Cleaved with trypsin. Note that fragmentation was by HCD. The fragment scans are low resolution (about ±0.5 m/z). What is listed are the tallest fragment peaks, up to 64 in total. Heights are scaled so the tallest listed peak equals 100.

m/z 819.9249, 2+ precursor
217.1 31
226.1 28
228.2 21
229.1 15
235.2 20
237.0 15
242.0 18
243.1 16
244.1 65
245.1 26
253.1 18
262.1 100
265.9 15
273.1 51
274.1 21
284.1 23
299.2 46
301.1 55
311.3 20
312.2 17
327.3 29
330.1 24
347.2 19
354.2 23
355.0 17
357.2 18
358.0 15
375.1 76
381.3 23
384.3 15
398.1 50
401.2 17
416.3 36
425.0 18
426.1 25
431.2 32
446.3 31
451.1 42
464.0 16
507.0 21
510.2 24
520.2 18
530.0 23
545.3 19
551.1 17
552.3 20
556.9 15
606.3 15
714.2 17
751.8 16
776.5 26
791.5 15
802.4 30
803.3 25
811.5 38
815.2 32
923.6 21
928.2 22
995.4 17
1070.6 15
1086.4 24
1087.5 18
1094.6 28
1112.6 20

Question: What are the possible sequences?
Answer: M(+15.99)NIAVVTDSTAYIPK
Certainty: high

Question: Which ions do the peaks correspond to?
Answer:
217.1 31 none
226.1 28 y2-18
228.2 21 none
229.1 15 none
235.2 20 none
237.0 15 none
242.0 18 none
243.1 16 none
244.1 65 y2
245.1 26 none
253.1 18 none
262.1 100 b2
265.9 15 none
273.1 51 none
274.1 21 none
284.1 23 none
299.2 46 none
301.1 55 none
311.3 20 none
312.2 17 none
327.3 29 none
330.1 24 none
347.2 19 a3
354.2 23 none
355.0 17 none
357.2 18 b3-18 or y3
358.0 15 none
375.1 76 b3
381.3 23 none
384.3 15 none
398.1 50 none
401.2 17 none
416.3 36 none
425.0 18 none
426.1 25 none
431.2 32 none
446.3 31 b4
451.1 42 none
464.0 16 none
507.0 21 none
510.2 24 none
520.2 18 y4
530.0 23 none
545.3 19 b5
551.1 17 none
552.3 20 none
556.9 15 none
606.3 15 none
714.2 17 none
751.8 16 none
776.5 26 none
791.5 15 none
802.4 30 none
803.3 25 none
811.5 38 none
815.2 32 none
923.6 21 none
928.2 22 none
995.4 17 y9
1070.6 15 none
1086.4 24 none
1087.5 18 none
1094.6 28 y10
1112.6 20 none

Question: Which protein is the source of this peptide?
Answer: Protein DegV (degV, P32436), residues 1 to 15.